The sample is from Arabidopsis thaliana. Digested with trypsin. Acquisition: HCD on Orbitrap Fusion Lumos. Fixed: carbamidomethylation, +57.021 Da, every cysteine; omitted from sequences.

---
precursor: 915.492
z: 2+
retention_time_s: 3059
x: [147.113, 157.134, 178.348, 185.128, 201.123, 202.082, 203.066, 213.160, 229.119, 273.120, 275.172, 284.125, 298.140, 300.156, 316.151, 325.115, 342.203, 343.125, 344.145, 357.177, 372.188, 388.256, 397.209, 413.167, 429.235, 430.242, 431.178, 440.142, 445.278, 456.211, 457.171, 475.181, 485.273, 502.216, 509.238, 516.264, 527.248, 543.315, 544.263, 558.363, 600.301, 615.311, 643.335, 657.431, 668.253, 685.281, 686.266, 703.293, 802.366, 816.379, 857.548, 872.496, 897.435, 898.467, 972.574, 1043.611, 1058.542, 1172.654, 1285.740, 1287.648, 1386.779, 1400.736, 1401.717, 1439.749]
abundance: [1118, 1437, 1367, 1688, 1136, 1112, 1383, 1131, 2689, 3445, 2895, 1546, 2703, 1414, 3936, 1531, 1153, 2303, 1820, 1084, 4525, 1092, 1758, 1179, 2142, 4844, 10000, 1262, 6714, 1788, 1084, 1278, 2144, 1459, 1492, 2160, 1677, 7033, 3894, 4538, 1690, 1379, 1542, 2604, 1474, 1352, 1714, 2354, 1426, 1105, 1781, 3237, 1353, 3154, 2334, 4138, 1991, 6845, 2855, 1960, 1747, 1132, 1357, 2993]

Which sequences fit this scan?
* LADGSTIEADTVVIGIGAK, 90%

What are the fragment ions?
y1 (147.113) | a2 (157.134) | b2 (185.128) | y2-NH3 (201.123) | y3 (275.172) | int(DTV-H2O) (298.140) | b3 (300.156) | int(DTV) (316.151) | b4 (357.177) | y4 (388.256) | y5 (445.278) | b6-H2O (527.248) | y6 (558.363) | y7 (657.431) | y9 (857.548) | y10 (972.574) | y11 (1043.611) | y12 (1172.654) | y13 (1285.740) | y14 (1386.779)